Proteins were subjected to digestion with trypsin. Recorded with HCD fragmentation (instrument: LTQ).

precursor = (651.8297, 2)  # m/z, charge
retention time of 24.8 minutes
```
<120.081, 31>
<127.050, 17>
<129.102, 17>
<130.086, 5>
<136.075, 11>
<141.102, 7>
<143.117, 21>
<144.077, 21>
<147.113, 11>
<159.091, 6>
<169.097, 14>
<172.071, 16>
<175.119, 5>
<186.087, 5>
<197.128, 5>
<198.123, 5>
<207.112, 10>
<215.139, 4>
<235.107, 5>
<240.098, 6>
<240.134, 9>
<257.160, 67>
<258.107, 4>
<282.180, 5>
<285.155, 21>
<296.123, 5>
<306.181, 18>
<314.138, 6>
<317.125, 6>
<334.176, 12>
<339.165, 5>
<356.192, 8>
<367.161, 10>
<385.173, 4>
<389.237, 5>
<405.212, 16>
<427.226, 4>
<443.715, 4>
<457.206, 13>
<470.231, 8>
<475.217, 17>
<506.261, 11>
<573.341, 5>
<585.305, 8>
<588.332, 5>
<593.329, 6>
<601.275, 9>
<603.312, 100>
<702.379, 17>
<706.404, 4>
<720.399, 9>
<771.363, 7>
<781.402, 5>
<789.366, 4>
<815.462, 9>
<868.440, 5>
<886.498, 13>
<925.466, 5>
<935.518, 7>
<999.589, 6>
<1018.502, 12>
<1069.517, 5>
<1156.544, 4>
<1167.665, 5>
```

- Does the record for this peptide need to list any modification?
  Yes, as follows: carbamidomethylation on the N-terminus.

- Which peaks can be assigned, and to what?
  - 147.113: y_1
- 506.261: y_4
- 603.312: y_5
- 702.379: y_6
- 1018.502: y_9
- 172.071: b_1
- 285.155: b_2
- 356.192: b_3
- 470.231: b_4
- 601.275: b_5
- 1156.544: b_10
- 129.102: y_1-H2O
- 130.086: y_1-NH3
- 585.305: y_5-H2O
- 339.165: b_3-NH3
- 144.077: a_1
- 257.160: a_2
- 186.087: int. AN
- 197.128: int. VP
- 317.125: int. ANM
- 457.206: int. PPFD
- 120.081: imm(F)

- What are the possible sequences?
  [Carbamidomethyl]-NIANMVPPFDK
Conf.: 90%
Other contenders: none close

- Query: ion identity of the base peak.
  m/z 603.312 = y_5; the last 5 residues (PPFDK), charge 1+.